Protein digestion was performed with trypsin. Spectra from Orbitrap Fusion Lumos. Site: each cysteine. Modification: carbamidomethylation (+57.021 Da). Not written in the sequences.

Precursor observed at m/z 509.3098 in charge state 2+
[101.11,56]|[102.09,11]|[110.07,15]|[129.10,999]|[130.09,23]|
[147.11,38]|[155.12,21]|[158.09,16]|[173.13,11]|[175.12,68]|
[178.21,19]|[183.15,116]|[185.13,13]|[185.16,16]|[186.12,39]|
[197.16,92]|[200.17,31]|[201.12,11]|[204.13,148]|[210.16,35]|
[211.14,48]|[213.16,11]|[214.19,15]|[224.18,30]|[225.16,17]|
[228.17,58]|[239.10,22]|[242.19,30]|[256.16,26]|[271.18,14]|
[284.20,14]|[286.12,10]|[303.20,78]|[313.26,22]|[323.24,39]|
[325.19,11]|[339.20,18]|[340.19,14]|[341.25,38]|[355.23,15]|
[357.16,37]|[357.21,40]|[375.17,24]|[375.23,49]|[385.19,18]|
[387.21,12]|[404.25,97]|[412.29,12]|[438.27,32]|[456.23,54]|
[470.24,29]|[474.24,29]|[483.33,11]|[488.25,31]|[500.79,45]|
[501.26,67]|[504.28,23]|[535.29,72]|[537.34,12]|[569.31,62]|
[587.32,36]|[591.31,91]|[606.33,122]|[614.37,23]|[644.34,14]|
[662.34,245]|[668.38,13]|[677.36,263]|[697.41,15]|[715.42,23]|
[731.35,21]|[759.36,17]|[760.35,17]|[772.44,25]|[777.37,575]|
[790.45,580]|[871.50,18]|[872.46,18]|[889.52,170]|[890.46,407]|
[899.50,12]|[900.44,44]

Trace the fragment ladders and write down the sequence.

The precursor ion (m/z 509.3098, charge 2+) has a neutral mass of 1016.605 Da.

From a start of water plus a proton (19.018), the y ions read from the C-terminal end:
y1 147.11: +128.09 = K
y2 204.13: +57.02 = G
y3 303.20: +99.07 = V
y4 404.25: +101.05 = T
y5 535.29: +131.04 = M
y6 606.33: +71.04 = A
y7 677.36: +71.03 = A
y8 790.45: +113.09 = L/I
y9 889.52: +99.07 = V
Last y -> MH+ (whole peptide): 128.09 = K

b series read N-terminus first; origin at a proton (1.007):
b2 228.17: +227.16 = a gap that could be K + V
b3 341.25: +113.08 = L/I
b4 412.29: +71.04 = A
b5 483.33: +71.04 = A
b6 614.37: +131.04 = M
b7 715.42: +101.05 = T
b9 871.50: +156.08 = a gap that could be G + V
Step from the final b ion to the whole peptide (MH+ - H2O): 128.10 = K

The spectrum is assigned to KVIAAMTVGK, calculated mass 1016.605 Da. Caveat: nothing in these steps tells L from I.

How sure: 0.99
Peak annotations:
101.11 a1+
129.10 y1-H2O+
130.09 y1-NH3+
147.11 y1+
186.12 y2-H2O+
200.17 a2+
204.13 y2+
210.16 b2-H2O+
211.14 b2-NH3+
228.17 b2+
256.16 internal IAA
284.20 internal VIA
303.20 y3+
313.26 a3+
323.24 b3-H2O+
341.25 b3+
355.23 internal VIAA
375.17 internal AAMT
387.21 internal IAAM
404.25 y4+
412.29 b4+
483.33 b5+
500.79 prec-NH3++
535.29 y5+
606.33 y6+
614.37 b6+
677.36 y7+
697.41 b7-H2O+
715.42 b7+
772.44 y8-H2O+
790.45 y8+
871.50 b9+
889.52 y9+